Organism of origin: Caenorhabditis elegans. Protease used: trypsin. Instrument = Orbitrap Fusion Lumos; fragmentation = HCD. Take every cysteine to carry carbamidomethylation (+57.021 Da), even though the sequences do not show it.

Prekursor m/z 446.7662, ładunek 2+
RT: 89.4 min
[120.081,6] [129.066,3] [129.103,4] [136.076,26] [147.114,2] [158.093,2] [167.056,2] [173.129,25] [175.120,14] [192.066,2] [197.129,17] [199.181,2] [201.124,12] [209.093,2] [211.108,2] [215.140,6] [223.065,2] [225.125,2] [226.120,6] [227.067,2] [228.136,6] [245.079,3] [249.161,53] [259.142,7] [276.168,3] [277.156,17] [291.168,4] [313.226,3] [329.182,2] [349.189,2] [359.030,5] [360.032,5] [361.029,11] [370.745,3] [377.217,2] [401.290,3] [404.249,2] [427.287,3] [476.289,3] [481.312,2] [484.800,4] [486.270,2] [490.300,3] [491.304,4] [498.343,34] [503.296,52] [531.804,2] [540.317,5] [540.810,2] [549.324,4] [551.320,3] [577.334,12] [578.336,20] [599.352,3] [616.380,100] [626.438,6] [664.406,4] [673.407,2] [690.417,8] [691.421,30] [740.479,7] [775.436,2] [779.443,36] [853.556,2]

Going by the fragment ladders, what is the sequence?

The precursor ion (m/z 446.7662, charge 2+) has a neutral mass of 891.518 Da.

y series, read from the C-terminus, starting from water plus a proton (19.018):
y1 175.120: +156.102 = R
y2 276.168: +101.048 = T
y(n) 503.296: +227.128 = possibly A + R, or L/I + N, or Q + V
y(n) 616.380: +113.084 = L/I
y(n) 779.443: +163.063 = Y
Step from the last y ion to MH+: 113.08 = L/I

These singly charged ions give only part of the sequence: LYL[227.128]TR. L = Leu or Ile.

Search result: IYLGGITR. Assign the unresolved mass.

227.128: GGI, 227.127 by calculation
Calculated mass 891.518 Da; observed 891.518 Da.

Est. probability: 95%
Peaks accounted for:
y1	175.12
y2	276.17
y5	503.30
y6	616.38
y7	779.44
b2	277.16
y1-17	158.09
b2-18	259.14
b5-18	486.27
b6-18	599.35
a2	249.16
int. IT-18	197.13
int. IT	215.14
int. LGG	228.14
int. GGIT	329.18
immonium Y	136.08